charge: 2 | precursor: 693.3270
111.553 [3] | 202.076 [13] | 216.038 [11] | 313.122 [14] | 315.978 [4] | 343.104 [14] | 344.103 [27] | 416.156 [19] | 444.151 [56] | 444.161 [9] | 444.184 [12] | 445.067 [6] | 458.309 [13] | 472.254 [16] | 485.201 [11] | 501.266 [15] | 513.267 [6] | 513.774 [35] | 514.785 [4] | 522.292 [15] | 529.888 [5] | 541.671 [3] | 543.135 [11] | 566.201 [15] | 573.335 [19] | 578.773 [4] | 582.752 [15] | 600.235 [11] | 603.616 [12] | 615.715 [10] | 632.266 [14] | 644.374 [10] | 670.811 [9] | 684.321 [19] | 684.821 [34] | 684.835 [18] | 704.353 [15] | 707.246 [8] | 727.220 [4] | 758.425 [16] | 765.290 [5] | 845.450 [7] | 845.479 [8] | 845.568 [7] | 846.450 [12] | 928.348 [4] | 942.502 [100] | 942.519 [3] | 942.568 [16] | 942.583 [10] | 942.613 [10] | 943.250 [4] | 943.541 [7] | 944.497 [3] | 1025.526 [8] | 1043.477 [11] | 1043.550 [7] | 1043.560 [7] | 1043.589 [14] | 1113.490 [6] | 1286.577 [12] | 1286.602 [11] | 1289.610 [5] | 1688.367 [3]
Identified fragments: y4 at 458.31, y5 at 573.34, y6 at 644.37, y7 at 758.43, y8 at 845.45, y9 at 942.50, y10 at 1043.55, y11 at 1286.58, b2 at 343.10, b3 at 444.15, b8 at 928.35, y10-H2O(2+) at 513.27, a3 at 416.16, precursor-H2O(2+) at 684.32, precursor-NH3(2+) at 684.82, int. PSNAD at 485.20
Match: VY(+79.97)TPSNADIGLR (very strong, 99%)
Modified residues: phosphorylation on Y2
Error: +0.5 ppm
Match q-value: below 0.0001
Precursor neutral mass: 1384.639 Da
Residues whose order the peaks leave open: I9-R12

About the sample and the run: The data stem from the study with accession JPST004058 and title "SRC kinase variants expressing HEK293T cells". Sample origin: Homo sapiens. Sample conditions: strain: HEK293T; material: cell lysate; extract: TiO2 phosphopeptide enrichment. Proteins were cut into peptides with trypsin.